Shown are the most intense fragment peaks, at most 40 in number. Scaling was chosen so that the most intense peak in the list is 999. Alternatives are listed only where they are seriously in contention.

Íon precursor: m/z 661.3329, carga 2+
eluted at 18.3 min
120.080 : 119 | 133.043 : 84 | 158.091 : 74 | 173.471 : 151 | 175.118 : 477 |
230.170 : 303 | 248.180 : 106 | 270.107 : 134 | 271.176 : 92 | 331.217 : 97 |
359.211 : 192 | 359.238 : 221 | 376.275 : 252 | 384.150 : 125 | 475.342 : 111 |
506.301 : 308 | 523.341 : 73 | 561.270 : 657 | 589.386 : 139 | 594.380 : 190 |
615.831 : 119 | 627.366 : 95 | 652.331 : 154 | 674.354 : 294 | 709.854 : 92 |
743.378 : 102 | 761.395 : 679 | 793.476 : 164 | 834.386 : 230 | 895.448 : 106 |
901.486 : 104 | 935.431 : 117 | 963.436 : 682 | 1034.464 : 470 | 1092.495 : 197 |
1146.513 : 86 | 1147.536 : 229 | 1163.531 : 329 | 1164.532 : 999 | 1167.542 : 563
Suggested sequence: [+229.1629]-ESDLC[+57.0215]EALR
Conf.: 0.99
PTMs: a TMT 6/10/11-plex tag on the N-terminus and carbamidomethylation on C5 | Molecular formula: C51[13C]4H93N14[15N]O20S | Monoisotopic mass: 1320.6547 Da | Explained intensity: 42% | Backbone bonds with an ion: 7 of 8 | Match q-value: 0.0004 | Species: Chaetomium thermophilum
Fragment matches: 175.118 -> y1 | 359.238 -> y3 | 761.395 -> y6 | 359.211 -> b1 | 561.270 -> b3 | 674.354 -> b4 | 834.386 -> b5 | 1034.464 -> b7 | 158.091 -> y1-NH3 | 271.176 -> y2-NH3 | 743.378 -> y6-H2O | 331.217 -> a1 | 652.331 -> p-H2O^2 | 133.043 -> imm C(cam) | 230.170 -> cleaved tag

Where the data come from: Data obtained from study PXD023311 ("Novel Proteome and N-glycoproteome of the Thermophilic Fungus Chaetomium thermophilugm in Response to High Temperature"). The specimen is from Thermochaetoides thermophila. Experimental condition: strain: CGMCC 3.17990; material: mycelium; medium: CCM medium; time: 3 days growth; temperature: 30, 50 and 55 °C mixed in one TMT set; fraction: 2. Cleaved with trypsin. MS/MS on Q Exactive Plus, fragmentation by HCD.